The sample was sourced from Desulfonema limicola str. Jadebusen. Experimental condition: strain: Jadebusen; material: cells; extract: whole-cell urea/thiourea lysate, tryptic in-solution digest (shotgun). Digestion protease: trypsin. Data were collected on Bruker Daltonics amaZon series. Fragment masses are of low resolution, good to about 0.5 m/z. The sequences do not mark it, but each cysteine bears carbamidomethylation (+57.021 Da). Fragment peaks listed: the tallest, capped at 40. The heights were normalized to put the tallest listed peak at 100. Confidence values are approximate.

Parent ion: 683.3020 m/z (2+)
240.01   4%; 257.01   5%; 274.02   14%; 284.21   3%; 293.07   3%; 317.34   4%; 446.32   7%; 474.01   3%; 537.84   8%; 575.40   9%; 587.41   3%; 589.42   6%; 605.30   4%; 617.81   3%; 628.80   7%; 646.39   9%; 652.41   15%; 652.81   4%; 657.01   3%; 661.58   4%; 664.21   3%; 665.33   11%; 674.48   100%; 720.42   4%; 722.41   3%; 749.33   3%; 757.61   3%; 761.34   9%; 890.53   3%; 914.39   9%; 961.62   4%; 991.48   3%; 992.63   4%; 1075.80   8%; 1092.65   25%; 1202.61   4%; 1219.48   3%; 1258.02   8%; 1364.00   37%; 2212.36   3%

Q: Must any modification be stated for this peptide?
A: No modification to report.

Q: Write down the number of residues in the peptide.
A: It has 12 residues.

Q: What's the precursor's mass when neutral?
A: 1364.589 Da; that is (m/z − 1.00728) times 2.

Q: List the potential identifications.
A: LCTTEDAEEGIK
Assignment confidence: 0.99

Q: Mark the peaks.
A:
| m/z | ion |
|---|---|
| 317.34 | y3+ |
| 446.32 | y4+ |
| 575.40 | y5+ |
| 646.39 | y6+ |
| 761.34 | y7+ |
| 890.53 | y8+ |
| 991.48 | y9+ |
| 1092.65 | y10+ |
| 274.02 | b2+ |
| 605.30 | b5+ |
| 720.42 | b6+ |
| 1219.48 | b11+ |
| 537.84 | y10-H2O++ |
| 617.81 | y11-H2O++ |
| 587.41 | b5-H2O+ |
| 1202.61 | b11-NH3+ |
| 674.48 | prec-H2O++ |

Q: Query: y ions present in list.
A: y3, y4, y5, y6, y7, y8, y9 and y10.

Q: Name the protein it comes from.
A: Enoyl-CoA hydratase domain-containing protein 3, mitochondrial (dnl_52160, A0A975BCG7), residues 235 to 246.